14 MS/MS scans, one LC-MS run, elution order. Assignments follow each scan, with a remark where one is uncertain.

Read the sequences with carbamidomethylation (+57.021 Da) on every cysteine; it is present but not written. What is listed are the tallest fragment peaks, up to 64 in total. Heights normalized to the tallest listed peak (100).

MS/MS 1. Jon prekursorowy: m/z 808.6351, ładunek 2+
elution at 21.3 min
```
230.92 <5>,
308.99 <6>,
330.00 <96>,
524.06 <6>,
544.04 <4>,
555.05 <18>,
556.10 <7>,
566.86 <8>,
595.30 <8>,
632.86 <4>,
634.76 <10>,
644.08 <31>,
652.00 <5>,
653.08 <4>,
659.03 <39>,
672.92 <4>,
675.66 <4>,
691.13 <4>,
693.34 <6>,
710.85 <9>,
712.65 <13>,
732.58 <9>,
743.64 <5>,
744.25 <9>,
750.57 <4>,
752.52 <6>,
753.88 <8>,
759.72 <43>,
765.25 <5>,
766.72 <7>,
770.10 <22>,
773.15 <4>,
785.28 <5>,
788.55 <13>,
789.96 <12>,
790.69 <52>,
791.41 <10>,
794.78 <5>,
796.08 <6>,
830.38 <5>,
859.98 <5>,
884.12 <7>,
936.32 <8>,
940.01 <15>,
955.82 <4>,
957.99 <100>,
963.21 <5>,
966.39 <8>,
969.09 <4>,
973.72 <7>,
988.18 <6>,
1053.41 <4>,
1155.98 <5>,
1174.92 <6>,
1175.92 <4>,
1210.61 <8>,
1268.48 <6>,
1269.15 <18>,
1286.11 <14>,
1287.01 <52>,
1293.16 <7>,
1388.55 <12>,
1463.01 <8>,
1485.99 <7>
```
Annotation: no ion series assigned
Suggested sequence: unknown

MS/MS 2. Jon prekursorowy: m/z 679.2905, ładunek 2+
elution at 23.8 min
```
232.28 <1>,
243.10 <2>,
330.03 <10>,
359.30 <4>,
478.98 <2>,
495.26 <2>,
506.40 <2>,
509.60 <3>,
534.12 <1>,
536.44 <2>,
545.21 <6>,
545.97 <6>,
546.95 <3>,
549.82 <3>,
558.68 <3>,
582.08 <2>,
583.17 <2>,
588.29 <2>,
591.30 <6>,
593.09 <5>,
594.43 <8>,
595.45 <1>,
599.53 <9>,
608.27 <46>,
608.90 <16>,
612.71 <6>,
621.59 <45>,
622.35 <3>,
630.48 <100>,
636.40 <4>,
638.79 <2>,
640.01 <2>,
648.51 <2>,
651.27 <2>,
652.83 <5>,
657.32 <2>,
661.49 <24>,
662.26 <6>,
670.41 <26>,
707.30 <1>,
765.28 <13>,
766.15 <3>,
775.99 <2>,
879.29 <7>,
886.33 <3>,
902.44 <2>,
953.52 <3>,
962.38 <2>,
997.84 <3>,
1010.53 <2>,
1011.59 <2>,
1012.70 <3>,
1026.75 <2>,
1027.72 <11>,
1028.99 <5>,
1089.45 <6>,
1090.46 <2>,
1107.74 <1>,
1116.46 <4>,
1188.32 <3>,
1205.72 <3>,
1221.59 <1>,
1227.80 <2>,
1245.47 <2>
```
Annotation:
mz,ion
495.26,b5-H3PO4
545.21,y11²⁺
591.30,y6
593.09,b5
630.48,precursor-H3PO4²⁺
670.41,precursor-H2O²⁺
765.28,y8
766.15,y8+i
879.29,y9
1089.45,y11
1090.46,y11+i
Suggested sequence: TS(+79.97)PLNSSGSSQGR (likely); T(+79.97)SPLNSSGSSQGR (unlikely)
Protein: Poly(A) polymerase alpha (Papola, Q61183)

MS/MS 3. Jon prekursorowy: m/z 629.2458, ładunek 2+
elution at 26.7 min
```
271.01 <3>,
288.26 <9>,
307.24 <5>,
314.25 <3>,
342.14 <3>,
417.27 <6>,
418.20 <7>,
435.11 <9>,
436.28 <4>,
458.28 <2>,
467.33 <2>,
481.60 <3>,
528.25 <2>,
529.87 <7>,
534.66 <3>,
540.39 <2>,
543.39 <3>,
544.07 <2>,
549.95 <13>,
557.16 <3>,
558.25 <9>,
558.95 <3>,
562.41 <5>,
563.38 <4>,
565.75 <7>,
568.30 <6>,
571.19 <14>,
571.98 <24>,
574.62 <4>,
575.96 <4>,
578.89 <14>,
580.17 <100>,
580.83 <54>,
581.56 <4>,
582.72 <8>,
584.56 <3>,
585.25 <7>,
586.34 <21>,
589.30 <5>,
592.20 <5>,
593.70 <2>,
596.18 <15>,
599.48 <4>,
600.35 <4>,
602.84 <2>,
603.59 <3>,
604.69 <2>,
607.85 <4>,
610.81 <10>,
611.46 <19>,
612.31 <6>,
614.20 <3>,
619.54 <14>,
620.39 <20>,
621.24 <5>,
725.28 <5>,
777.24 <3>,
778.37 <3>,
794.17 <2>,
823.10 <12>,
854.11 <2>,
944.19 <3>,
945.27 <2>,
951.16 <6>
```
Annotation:
mz,ion
435.11,y3
549.95,y4
578.89,y9²⁺
580.17,precursor-H3PO4²⁺
620.39,precursor-H2O²⁺
725.28,b7-H3PO4
777.24,y6
823.10,b7
944.19,y7
945.27,y7+i
951.16,b8
Suggested sequence: TPDS(+79.97)NLDQCK (likely)

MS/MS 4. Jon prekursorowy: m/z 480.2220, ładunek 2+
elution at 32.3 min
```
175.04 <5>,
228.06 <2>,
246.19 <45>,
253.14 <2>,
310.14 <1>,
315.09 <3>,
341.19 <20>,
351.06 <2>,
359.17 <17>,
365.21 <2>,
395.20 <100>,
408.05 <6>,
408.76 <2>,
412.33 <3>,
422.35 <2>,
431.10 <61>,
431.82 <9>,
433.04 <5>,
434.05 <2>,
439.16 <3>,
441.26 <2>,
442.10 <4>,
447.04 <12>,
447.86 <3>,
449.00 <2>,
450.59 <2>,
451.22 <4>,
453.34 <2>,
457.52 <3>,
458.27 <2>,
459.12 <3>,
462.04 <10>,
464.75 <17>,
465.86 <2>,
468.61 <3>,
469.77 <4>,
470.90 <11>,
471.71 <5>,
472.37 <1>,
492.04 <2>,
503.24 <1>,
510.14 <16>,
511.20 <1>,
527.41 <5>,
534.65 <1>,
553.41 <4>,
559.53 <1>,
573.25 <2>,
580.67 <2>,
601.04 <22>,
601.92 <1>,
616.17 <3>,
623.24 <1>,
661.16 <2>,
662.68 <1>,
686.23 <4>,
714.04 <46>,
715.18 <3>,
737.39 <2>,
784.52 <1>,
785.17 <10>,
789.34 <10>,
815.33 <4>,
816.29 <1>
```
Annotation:
mz,ion
175.04,y1
246.19,y2
341.19,y3-H2O or y7²⁺
359.17,y3
431.10,precursor-H3PO4²⁺
503.24,b6-H3PO4
510.14,y5-NH3
511.20,y5-NH3+i
527.41,y5
601.04,b6
601.92,b6+i
616.17,b7-H3PO4
686.23,a7
714.04,b7
715.18,b7+i
785.17,b8
Suggested sequence: (-17.03)-QS(+79.97)PGPALAR (unlikely)

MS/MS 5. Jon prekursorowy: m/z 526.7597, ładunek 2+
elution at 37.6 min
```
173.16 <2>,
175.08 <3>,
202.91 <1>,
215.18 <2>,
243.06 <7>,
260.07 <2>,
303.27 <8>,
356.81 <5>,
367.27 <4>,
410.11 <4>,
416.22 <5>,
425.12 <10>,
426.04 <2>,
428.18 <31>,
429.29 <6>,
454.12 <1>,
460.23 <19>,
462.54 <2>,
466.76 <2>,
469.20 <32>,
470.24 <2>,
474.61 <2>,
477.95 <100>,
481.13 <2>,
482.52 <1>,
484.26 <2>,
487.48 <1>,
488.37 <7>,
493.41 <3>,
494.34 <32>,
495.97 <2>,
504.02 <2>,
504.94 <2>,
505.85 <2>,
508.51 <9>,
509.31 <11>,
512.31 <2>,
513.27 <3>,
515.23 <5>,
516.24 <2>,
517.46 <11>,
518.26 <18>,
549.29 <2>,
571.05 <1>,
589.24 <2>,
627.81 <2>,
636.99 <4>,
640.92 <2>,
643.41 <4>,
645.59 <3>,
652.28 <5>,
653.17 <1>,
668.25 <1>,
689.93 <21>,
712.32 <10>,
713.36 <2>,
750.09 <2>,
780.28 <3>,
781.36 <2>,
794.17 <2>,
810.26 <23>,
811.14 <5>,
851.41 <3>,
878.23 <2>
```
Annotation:
mz,ion
175.08,y1
215.18,a2
243.06,b2
303.27,y2
356.81,y6-H3PO4²⁺
410.11,b3
416.22,y3
425.12,b4-H3PO4
426.04,b4-H3PO4+i
477.95,precursor-H3PO4²⁺
513.27,y4-NH3
517.46,precursor-H2O²⁺
643.41,y5
652.28,b6-H3PO4
653.17,b6-H3PO4+i
712.32,y6-H3PO4
713.36,y6-H3PO4+i
780.28,b7-H3PO4
810.26,y6
811.14,y6+i
Suggested sequence: LES(+79.97)LNIQR (probable)
PTMs: phosphorylation on S3 | Theoretical neutral mass: 1051.5063 Da | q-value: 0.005 | Protein: Eukaryotic translation initiation factor 3 subunit A (Eif3a, P23116)

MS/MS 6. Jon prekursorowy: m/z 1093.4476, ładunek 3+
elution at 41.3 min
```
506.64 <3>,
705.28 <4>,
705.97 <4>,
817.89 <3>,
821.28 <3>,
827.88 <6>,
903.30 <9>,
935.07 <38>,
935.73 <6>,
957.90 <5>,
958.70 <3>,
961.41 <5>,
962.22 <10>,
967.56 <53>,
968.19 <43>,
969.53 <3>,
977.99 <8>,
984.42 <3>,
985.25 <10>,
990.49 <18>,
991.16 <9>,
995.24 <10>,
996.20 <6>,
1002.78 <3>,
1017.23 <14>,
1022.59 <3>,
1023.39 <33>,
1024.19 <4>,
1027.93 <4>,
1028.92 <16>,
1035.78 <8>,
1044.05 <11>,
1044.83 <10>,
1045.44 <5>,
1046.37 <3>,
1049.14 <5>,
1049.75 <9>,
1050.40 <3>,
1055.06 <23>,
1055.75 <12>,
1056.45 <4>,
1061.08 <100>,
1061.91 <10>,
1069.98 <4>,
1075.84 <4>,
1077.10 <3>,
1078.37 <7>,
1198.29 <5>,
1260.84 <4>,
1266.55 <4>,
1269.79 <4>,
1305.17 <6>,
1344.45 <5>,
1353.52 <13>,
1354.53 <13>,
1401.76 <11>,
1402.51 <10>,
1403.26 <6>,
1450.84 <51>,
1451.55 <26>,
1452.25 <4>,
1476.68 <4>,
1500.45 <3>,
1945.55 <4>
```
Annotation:
mz,ion
821.28,y7
935.07,y26³⁺ or y27-H3PO4³⁺
967.56,y27³⁺
990.49,y28-H3PO4³⁺
1017.23,y28-H2O³⁺
1023.39,y28³⁺
1055.75,y29³⁺
1061.08,precursor-H3PO4³⁺
1077.10,y21-H3PO4²⁺
1353.52,y25²⁺
1401.76,b27²⁺ or y27-H3PO4²⁺
1450.84,y27²⁺
Suggested sequence: NPS(+79.97)PPPPTCGSEDEEDLGGGDRIGSTVYS(+79.97)K (unlikely); NPS(+79.97)PPPPTCGSEDEEDLGGGDRIGS(+79.97)TVYSK (unlikely); NPS(+79.97)PPPPTCGSEDEEDLGGGDRIGST(+79.97)VYSK (unlikely); NPS(+79.97)PPPPTCGS(+79.97)EDEEDLGGGDRIGSTVYSK (unlikely)

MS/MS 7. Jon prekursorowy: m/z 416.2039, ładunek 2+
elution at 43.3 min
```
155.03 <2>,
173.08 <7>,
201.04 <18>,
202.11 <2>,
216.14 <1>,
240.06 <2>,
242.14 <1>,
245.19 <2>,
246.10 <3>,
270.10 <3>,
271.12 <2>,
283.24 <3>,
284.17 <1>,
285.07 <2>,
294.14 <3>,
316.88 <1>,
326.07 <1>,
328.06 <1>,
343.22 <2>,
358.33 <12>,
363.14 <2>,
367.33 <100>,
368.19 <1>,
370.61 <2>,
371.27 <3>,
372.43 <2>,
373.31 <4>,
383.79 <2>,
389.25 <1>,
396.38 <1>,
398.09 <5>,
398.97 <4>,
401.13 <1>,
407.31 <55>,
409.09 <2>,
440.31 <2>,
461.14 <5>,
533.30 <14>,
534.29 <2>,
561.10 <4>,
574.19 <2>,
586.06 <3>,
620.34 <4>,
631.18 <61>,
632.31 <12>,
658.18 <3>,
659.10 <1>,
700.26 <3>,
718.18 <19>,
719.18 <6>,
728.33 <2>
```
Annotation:
mz,ion
173.08,a2
201.04,b2
294.14,y2
363.14,y3-H3PO4
367.33,precursor-H3PO4²⁺
371.27,b4
407.31,precursor-H2O²⁺
440.31,b5-H3PO4
461.14,y3
533.30,y5-H3PO4
534.29,y5-H3PO4+i
574.19,y4
620.34,y6-H3PO4
631.18,y5
632.31,y5+i
700.26,y6-H2O
718.18,y6
719.18,y6+i
Suggested sequence: LSGLS(+79.97)FK (probable)
PTMs: phosphorylation on S5 | Theoretical neutral mass: 830.3939 Da | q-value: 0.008 | Protein: MARCKS-related protein (Marcksl1, P28667)

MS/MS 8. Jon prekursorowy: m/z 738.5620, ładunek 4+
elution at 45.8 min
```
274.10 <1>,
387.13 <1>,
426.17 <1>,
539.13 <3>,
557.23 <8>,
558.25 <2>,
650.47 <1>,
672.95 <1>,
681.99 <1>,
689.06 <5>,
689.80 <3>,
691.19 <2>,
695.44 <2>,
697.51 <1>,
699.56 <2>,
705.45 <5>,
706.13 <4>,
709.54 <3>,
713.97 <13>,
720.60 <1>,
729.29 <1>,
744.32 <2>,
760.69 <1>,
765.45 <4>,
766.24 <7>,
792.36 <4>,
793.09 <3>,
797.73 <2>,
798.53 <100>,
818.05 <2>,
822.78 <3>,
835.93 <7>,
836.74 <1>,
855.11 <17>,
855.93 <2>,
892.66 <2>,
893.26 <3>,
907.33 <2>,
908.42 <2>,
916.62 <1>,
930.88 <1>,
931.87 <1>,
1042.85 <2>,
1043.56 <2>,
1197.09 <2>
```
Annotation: no ion series assigned
Suggested sequence: none found

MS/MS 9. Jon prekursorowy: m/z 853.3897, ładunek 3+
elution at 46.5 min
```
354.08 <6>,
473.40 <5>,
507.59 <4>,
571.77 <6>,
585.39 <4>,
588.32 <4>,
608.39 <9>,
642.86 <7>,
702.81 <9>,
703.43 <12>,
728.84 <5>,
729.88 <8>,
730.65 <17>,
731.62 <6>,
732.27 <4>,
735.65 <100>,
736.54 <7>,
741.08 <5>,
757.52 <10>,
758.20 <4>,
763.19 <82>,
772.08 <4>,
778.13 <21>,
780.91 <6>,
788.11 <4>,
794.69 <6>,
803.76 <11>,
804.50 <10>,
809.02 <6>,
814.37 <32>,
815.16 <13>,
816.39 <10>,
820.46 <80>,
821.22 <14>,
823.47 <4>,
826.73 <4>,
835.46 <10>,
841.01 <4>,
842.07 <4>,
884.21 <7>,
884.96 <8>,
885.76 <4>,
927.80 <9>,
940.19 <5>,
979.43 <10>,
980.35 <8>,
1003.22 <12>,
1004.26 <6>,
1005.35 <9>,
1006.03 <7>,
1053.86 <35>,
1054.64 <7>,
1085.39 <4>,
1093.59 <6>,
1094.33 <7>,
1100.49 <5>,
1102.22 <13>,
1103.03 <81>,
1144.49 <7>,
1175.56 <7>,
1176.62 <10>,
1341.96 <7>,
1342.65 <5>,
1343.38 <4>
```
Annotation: no ion series assigned
Suggested sequence: not identified

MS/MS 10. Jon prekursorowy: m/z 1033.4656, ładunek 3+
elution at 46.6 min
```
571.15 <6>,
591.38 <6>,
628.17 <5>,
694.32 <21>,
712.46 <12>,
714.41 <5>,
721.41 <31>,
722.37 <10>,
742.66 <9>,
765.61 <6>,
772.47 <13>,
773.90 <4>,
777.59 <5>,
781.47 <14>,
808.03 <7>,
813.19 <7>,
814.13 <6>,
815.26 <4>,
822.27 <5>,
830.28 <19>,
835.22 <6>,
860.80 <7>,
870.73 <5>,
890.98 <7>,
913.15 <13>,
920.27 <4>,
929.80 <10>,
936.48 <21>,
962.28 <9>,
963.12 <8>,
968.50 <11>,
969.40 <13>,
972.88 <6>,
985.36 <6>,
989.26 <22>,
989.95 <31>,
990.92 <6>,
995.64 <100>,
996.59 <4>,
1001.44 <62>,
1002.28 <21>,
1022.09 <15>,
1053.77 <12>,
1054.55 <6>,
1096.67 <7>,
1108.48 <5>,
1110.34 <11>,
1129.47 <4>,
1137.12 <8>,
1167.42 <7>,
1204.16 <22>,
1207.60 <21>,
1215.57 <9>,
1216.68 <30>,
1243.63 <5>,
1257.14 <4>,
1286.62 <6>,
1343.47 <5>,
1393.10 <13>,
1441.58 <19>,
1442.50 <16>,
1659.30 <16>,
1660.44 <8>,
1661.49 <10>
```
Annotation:
mz,ion
721.41,b12²⁺
772.47,b14-H3PO4²⁺
1257.14,b22²⁺
1441.58,b12
1442.50,b12+i
Suggested sequence: (+42.01)-CLPMSLM(+15.99)SQS(+79.97)PALSSDSENILLEYFK (unlikely); (+42.01)-CLPM(+15.99)SLMSQS(+79.97)PALSSDSENILLEYFK (unlikely); NDLFASKCADLSMDSVKTSDVNEIGS(+79.97)SK (unlikely); (+42.01)-CLPMSLM(+15.99)S(+79.97)QSPALSSDSENILLEYFK (unlikely)

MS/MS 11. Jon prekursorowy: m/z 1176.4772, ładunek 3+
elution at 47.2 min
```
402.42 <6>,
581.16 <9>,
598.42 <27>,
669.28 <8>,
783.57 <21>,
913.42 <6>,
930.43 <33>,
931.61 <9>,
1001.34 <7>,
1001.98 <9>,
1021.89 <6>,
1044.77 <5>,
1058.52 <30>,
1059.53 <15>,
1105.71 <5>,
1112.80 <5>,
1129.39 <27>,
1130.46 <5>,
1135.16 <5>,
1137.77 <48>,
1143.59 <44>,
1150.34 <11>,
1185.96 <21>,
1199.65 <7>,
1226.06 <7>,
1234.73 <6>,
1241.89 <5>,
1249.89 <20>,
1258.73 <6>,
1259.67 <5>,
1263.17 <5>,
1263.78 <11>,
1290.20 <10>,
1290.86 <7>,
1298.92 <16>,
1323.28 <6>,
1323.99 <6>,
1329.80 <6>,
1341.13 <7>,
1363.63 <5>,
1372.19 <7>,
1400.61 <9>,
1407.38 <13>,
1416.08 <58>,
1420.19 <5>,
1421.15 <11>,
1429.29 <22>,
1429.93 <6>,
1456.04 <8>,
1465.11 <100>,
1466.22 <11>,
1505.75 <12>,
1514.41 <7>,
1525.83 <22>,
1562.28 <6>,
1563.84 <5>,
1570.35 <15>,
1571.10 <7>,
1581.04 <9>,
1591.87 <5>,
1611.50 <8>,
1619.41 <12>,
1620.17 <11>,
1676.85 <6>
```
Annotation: no ion series assigned
Suggested sequence: unknown

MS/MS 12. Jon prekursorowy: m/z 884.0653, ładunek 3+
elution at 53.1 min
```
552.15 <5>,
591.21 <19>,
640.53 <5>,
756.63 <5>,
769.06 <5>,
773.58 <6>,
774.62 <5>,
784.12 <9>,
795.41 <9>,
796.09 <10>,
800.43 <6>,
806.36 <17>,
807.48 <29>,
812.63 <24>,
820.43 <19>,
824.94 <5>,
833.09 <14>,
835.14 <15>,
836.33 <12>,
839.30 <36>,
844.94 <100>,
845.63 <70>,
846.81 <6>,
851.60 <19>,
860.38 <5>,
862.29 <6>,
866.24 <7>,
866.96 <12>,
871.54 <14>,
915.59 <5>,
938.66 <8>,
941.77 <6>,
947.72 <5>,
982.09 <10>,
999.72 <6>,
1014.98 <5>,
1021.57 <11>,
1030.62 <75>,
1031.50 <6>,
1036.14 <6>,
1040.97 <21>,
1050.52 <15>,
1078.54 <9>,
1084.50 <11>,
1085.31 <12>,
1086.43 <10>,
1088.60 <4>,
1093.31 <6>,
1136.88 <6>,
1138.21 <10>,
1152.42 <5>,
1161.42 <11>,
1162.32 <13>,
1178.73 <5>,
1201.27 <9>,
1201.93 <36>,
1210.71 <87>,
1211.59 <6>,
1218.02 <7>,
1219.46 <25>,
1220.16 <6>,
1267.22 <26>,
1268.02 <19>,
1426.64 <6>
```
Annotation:
mz,ion
552.15,y5
591.21,b5 or b10-H3PO4²⁺
807.48,b20³⁺ or y20-H2O³⁺
851.60,precursor-H3PO4³⁺
871.54,b14²⁺
982.09,y16²⁺
999.72,b16²⁺
1021.57,y17-H2O²⁺
1030.62,y17²⁺
1040.97,b17-H2O²⁺
1084.50,b18-H2O²⁺ or a9
1138.21,y19²⁺
1161.42,b20-H3PO4²⁺
1201.93,b20-H2O²⁺ or b20-NH3²⁺
1210.71,b20²⁺
1218.02,b21-H3PO4²⁺
1219.46,y20²⁺
1267.22,b21²⁺ or y21-H2O²⁺
Suggested sequence: VIYSQPS(+79.97)TRS(+79.97)EGEFKQTSSFLV (unlikely); VIYSQPSTRS(+79.97)EGEFKQTS(+79.97)SFLV (unlikely); VIYSQPST(+79.97)RS(+79.97)EGEFKQTSSFLV (unlikely); VIYSQPSTRSEGEFKQT(+79.97)S(+79.97)SFLV (unlikely)

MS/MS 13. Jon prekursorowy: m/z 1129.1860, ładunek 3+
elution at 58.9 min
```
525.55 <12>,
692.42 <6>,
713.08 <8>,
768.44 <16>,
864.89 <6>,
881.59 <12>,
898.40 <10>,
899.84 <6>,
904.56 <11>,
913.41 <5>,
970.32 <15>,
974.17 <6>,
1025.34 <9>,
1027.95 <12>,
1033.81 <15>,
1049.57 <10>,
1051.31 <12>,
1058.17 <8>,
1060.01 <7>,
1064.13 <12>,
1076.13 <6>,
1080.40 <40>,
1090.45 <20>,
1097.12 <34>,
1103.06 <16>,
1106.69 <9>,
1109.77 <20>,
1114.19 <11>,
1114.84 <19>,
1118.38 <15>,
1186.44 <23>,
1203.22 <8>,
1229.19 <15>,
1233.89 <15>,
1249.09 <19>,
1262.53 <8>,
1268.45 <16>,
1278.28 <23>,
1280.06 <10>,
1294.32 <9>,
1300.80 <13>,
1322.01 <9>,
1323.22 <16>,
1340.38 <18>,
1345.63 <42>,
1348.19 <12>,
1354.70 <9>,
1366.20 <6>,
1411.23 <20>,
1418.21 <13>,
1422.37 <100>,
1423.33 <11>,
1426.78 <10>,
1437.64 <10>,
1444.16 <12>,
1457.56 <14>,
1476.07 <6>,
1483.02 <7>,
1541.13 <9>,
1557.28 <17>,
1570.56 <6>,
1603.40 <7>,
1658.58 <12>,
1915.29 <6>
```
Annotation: no ion series assigned
Suggested sequence: none found

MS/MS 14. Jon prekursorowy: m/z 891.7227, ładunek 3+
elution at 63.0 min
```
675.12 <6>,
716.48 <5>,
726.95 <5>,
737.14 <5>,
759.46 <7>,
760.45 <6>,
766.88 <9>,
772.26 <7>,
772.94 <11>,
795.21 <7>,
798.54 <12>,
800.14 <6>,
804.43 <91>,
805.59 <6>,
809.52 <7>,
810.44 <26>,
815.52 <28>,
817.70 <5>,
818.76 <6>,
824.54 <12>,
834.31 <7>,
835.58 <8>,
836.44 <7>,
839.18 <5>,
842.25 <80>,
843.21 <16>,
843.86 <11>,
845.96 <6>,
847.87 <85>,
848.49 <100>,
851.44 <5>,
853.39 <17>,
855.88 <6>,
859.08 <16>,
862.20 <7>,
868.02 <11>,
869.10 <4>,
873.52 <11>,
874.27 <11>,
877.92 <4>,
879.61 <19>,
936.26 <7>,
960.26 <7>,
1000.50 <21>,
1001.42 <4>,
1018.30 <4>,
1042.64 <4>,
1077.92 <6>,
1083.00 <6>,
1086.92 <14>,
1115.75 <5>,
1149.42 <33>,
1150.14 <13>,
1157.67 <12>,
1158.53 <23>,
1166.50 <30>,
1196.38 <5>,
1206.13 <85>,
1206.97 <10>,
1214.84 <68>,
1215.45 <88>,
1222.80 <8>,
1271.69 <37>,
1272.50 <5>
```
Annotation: no ion series assigned
Suggested sequence: not identified

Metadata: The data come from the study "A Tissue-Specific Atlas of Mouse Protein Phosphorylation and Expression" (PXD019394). Species: Mus musculus. Conditions of this sample: run type: fraction series; material: testis; extract: phosphopeptides, SCX-IMAC enrichment; fraction: 4. Digest: trypsin. How were the spectra acquired? On LTQ Orbitrap, using CID. Expect fragment mass errors of up to 0.5 m/z.